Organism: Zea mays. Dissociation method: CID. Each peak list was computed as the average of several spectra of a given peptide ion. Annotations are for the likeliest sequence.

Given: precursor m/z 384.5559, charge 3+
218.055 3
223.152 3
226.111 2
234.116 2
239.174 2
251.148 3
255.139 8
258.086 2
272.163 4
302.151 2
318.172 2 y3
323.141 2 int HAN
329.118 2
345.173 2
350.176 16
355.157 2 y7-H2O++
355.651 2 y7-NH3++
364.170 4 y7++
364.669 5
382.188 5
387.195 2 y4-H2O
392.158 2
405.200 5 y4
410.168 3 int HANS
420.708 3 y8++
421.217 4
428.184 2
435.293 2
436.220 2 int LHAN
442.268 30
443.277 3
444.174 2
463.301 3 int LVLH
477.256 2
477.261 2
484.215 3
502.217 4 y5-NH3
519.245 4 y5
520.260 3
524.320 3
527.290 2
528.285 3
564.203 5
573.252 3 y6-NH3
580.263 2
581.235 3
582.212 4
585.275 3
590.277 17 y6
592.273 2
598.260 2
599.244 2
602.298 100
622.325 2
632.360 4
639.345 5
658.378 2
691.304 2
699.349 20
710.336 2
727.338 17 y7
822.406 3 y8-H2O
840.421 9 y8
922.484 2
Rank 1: VLVLHANSGNK (99%)
Modifications: none
Formula: C50H86N16O15
Theoretical neutral mass: 1150.6459 Da
Share of listed intensity explained: 24%
Residues whose order the peaks leave open: V1-V3, G9-K11